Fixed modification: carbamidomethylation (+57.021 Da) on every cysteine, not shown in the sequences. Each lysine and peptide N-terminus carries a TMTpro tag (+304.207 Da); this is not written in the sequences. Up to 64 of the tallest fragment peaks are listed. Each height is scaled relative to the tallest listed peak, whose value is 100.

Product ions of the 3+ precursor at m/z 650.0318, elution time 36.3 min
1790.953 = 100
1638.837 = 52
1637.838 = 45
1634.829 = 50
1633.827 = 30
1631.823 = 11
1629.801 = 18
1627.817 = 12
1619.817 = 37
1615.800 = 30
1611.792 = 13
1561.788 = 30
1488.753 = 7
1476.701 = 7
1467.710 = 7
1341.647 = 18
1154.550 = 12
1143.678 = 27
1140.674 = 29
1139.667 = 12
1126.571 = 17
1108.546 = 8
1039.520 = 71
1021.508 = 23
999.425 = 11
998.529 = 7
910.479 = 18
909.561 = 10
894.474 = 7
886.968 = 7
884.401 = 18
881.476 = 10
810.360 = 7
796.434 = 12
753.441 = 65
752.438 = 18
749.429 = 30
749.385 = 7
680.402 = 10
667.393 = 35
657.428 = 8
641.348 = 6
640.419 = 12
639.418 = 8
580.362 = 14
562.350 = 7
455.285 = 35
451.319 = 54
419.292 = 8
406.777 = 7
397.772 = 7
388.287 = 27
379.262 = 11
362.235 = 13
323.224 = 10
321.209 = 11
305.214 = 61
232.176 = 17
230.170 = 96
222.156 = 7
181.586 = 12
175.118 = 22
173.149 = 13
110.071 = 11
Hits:
#1 GKN[Deamidated]ENESEK (99%)
Elemental formula: C64[13C]21H141N15[15N]6O29 | Calculated monoisotopic mass: 1947.0731 Da | Precursor mass error: +0.3 ppm | Share of listed intensity explained: 27% | Backbone bonds with an ion: 8 of 8 | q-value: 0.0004 | Neutral mass: 1947.074 Da | Order not shown by the fragments: none
Peak annotations:
451.319 y1 +K
580.362 y2 +E
667.393 y3 +S
796.434 y4 +E
910.479 y5 +N
1039.520 y6 +E
1154.550 y7 +N[Deamidated]
362.235 b1 +G
397.772 b2^2 +K
909.561 b3 +N[Deamidated]
455.285 b3^2
641.348 b6^2 +ENE
749.385 b8^2 +SE
562.350 y2-H2O
1021.508 y6-H2O
305.214 intact tag

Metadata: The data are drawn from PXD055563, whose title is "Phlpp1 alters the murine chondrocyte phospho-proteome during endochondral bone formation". Derived from Mus musculus. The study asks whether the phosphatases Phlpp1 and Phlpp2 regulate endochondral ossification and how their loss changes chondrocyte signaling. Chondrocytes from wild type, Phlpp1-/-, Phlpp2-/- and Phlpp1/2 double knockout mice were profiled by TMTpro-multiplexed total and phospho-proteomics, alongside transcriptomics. Sample conditions: material: chondrocytes; extract: total protein (unenriched); fraction: 10. Proteolysis: trypsin. Recorded on Orbitrap Fusion Lumos.